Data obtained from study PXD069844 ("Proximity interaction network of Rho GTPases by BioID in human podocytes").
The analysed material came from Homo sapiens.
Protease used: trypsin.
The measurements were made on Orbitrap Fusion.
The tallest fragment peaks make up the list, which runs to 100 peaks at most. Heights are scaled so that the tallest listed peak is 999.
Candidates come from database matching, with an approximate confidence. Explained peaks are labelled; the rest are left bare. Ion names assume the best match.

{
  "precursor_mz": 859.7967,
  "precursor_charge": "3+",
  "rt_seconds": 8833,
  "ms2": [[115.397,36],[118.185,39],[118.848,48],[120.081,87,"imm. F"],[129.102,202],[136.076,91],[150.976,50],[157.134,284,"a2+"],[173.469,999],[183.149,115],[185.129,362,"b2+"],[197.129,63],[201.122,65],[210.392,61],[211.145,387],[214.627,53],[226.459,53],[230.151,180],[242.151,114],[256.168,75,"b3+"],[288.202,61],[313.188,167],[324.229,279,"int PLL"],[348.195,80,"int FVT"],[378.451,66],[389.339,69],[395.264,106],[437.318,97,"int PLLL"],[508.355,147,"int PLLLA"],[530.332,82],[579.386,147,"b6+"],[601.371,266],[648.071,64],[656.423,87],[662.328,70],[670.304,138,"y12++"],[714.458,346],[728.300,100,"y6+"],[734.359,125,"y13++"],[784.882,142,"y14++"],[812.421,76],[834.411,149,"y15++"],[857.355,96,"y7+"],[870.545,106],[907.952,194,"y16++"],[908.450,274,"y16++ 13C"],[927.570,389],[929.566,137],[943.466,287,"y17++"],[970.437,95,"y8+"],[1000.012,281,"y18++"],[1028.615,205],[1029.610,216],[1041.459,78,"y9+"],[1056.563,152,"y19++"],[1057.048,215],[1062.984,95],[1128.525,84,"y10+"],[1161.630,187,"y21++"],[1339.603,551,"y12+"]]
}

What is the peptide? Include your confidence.
ALAPLLLAFVTKPNSALESC[Carboxymethyl]SFAR
Conf.: 99%
Could also be: none close
Likely co-fragmented peptide: IGAAIQEELGYNC[Carboxymethyl]QTGGVIAEILR/3 at m/z 859.44, with b3+ 242.151, b4+ 313.188, y4+ 530.332, y5+ 601.371, y6+ 714.458, b8+ 812.421, y8+ 870.545, y9+ 927.570, y10+ 1028.615